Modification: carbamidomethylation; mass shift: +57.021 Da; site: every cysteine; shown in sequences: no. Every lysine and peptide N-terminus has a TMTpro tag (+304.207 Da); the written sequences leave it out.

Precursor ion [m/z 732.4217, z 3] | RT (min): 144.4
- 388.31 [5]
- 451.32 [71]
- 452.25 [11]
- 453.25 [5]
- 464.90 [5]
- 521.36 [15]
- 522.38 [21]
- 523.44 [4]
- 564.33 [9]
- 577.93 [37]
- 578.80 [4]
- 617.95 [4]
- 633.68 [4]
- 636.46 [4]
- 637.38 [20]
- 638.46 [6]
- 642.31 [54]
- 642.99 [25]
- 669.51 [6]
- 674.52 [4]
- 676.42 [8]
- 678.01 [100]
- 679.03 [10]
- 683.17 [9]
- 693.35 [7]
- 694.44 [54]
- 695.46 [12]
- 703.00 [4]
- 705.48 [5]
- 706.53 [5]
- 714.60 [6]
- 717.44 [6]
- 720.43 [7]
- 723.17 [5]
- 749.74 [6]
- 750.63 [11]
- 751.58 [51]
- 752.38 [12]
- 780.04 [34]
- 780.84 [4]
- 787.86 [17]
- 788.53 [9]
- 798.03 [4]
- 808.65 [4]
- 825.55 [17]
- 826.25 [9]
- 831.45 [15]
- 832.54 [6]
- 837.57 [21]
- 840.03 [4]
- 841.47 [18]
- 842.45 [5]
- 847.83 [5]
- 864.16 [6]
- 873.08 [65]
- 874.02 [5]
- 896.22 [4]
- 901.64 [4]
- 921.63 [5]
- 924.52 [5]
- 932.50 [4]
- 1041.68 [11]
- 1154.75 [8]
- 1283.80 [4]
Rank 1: IVEANPLLEAFGN[Deamidated]AK (99%)
PTMs: deamidation on N13; Chemical formula: C88[13C]14H165N19[15N]4O29; Calculated mass: 2194.2495 Da; Error: -2.8 ppm; Bonds covered: 11 of 14; Protein: Unconventional myosin-VI (MYO6, Q9UM54); Residues: 182-196; Order not shown by the fragments: I1-V2, E3-A4, P6-L7
Fragment matches:
451.32 y1
522.38 y2
637.38 y3
694.44 y4
841.47 y5
683.17 y10++
840.03 y13++
717.44 b4
831.45 b5
1041.68 b7
1154.75 b8
1283.80 b9
642.31 b9++
678.01 b10++
751.58 b11++
780.04 b12++
837.57 b13++
873.08 b14++
676.42 y4-H2O
521.36 y7++ or b7++
577.93 y8++ or b8++
452.25 y1 M+1
523.44 y2 M+1
638.46 y3 M+1
695.46 y4 M+1
832.54 b5 M+1
842.45 y5 M+1

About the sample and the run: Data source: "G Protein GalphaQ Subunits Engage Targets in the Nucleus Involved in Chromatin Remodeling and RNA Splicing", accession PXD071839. The biological material was derived from Homo sapiens. The sample: strain: HEK293A; material: cells; extract: streptavidin pulldown of biotinylated proteins; multiplexed conditions: Galphaq(Q209L)-TurboID, Galphaq(wild type)-TurboID, TurboID-CaaX control. Proteolysis: trypsin. Spectra from Orbitrap Fusion, fragmentation method CID. MS2 resolution: low (0.5 m/z tolerance).